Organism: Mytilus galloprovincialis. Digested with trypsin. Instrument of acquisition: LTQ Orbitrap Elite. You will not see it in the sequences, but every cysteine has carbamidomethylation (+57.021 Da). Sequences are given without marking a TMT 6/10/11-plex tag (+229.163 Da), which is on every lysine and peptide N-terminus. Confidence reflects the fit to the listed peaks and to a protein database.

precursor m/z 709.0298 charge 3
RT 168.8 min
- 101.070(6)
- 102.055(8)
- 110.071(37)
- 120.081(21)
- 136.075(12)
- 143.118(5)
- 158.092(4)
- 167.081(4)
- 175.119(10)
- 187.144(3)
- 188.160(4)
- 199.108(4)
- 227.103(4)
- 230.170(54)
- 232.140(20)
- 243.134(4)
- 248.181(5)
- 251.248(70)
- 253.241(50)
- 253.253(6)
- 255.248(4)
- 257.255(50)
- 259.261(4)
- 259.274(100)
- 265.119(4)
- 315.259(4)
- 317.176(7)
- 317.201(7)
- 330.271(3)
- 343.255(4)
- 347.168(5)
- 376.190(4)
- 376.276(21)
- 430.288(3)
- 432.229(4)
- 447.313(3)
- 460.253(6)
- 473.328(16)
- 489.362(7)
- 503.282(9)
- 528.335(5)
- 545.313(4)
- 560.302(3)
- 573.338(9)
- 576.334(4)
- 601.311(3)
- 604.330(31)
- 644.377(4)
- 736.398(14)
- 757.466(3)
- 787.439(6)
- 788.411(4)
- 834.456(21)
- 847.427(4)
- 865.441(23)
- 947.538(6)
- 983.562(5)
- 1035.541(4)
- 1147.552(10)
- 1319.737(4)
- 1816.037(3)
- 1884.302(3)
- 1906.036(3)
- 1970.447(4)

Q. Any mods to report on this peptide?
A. Modified: yes (deamidation on N16).

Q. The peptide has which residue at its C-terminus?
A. Residue: arginine (R).

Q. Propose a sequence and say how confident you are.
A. SWTPSTGGSGIEYIIN[Deamidated]GR (prob. 99%)

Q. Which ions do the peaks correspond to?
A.
175.119  y1 +R
232.140  y2 +G
347.168  y3 +N[Deamidated]
460.253  y4 +I
573.338  y5 +I
736.398  y6 +Y
865.441  y7 +E
1035.541  y9 +GI
317.201  b1 +S
503.282  b2 +W
604.330  b3 +T
788.411  b5 +PS
1147.552  b10
158.092  y1-NH3
847.427  y7-H2O
576.334  a3
102.055  E immonium
136.075  Y immonium
230.170  whole tag

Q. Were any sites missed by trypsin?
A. Count: 0.

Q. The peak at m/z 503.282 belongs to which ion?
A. The ion b2 gives the peak at m/z 503.282; it corresponds to the first 2 residues (SW), charge 1+.